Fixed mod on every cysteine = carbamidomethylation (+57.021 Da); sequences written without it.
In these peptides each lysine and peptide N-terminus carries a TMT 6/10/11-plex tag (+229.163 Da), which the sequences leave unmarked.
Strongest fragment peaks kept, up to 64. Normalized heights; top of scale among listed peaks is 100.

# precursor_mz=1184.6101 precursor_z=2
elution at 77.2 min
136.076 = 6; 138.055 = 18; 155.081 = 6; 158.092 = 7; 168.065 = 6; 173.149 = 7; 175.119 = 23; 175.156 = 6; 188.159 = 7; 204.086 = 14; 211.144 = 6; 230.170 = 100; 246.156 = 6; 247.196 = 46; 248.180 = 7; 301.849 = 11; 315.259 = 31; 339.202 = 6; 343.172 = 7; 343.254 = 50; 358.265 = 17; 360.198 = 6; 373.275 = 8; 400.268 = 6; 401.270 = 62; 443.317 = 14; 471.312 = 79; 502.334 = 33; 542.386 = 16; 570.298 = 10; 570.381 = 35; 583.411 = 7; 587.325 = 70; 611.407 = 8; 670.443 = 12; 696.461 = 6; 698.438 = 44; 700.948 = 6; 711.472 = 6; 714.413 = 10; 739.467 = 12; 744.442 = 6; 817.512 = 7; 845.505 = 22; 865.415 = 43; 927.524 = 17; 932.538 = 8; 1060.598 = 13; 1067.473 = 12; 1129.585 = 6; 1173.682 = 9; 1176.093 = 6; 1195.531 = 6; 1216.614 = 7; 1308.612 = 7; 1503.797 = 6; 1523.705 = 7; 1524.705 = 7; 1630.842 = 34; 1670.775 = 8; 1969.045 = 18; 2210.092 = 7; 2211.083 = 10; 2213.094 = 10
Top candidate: LQVQFSQLQSDYDNLNAR
ID confidence: 0.99
Calculated monoisotopic mass: 2367.2022 Da; Error: +1.5 ppm; Explained intensity: 61%; Measured neutral mass: 2367.206 Da
Fragment annotation:
136.076 = 6 <imm(Y)>; 138.055 = 18 <n/a>; 155.081 = 6 <n/a>; 158.092 = 7 <y1-NH3>; 168.065 = 6 <n/a>; 173.149 = 7 <n/a>; 175.119 = 23 <y1>; 175.156 = 6 <n/a>; 188.159 = 7 <n/a>; 204.086 = 14 <n/a>; 211.144 = 6 <n/a>; 230.170 = 100 <whole tag>; 246.156 = 6 <y2>; 247.196 = 46 <n/a>; 248.180 = 7 <n/a>; 301.849 = 11 <n/a>; 315.259 = 31 <a1>; 339.202 = 6 <n/a>; 343.172 = 7 <y3-NH3>; 343.254 = 50 <b1>; 358.265 = 17 <n/a>; 360.198 = 6 <y3>; 373.275 = 8 <n/a>; 400.268 = 6 <n/a>; 401.270 = 62 <n/a>; 443.317 = 14 <a2>; 471.312 = 79 <b2>; 502.334 = 33 <n/a>; 542.386 = 16 <a3>; 570.298 = 10 <y5-NH3>; 570.381 = 35 <b3>; 583.411 = 7 <n/a>; 587.325 = 70 <y5>; 611.407 = 8 <n/a>; 670.443 = 12 <a4>; 696.461 = 6 <n/a>; 698.438 = 44 <b4>; 700.948 = 6 <n/a>; 711.472 = 6 <n/a>; 714.413 = 10 <n/a>; 739.467 = 12 <n/a>; 744.442 = 6 <n/a>; 817.512 = 7 <a5>; 845.505 = 22 <b5>; 865.415 = 43 <y7>; 927.524 = 17 <n/a>; 932.538 = 8 <b6>; 1060.598 = 13 <b7>; 1067.473 = 12 <y9>; 1129.585 = 6 <n/a>; 1173.682 = 9 <b8>; 1176.093 = 6 <parent-NH3 2+>; 1195.531 = 6 <y10>; 1216.614 = 7 <n/a>; 1308.612 = 7 <y11>; 1503.797 = 6 <b11>; 1523.705 = 7 <y13>; 1524.705 = 7 <y13 M+1>; 1630.842 = 34 <n/a>; 1670.775 = 8 <y14>; 1969.045 = 18 <n/a>; 2210.092 = 7 <n/a>; 2211.083 = 10 <n/a>; 2213.094 = 10 <n/a>

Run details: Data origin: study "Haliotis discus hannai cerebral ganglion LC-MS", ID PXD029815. The sample was taken from Haliotis discus hannai. The proteins were cleaved with trypsin. Instrument: LTQ FT, HCD.